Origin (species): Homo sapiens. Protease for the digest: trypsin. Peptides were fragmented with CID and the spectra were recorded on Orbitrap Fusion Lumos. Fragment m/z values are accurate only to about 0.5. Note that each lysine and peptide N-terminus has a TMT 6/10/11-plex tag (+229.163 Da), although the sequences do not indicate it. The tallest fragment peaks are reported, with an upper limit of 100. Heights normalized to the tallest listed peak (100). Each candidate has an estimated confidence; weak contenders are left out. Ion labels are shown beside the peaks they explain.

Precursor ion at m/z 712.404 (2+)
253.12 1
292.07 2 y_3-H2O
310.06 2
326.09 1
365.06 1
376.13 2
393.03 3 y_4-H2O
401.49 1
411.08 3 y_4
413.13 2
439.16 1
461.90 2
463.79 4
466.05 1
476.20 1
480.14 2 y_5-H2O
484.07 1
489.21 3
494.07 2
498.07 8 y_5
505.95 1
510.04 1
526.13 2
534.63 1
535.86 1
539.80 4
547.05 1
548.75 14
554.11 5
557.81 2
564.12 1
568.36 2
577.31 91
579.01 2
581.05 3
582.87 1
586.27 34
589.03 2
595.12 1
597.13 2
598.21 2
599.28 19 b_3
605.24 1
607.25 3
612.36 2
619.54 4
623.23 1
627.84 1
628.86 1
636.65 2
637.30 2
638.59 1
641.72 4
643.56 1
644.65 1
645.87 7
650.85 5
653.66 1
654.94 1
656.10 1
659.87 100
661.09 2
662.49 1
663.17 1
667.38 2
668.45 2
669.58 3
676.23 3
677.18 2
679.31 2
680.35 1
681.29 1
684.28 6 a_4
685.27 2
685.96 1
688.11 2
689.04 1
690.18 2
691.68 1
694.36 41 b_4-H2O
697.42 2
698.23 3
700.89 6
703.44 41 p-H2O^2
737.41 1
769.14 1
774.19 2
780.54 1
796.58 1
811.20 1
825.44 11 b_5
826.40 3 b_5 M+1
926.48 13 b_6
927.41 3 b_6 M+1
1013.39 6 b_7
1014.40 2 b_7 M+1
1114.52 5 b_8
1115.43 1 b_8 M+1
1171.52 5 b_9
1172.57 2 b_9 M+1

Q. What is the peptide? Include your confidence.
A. {"IQQILTSTGFS": 0.99}

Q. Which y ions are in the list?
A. y4 and y5.

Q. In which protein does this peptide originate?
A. Dimethyladenosine transferase (DIMT1, Q9UNQ2), residues 276 to 286.

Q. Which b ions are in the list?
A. b3, b5, b6, b7, b8 and b9.

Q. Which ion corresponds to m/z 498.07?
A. The ion y_5 accounts for m/z 498.07: the last 5 residues (STGFS), charge 1+.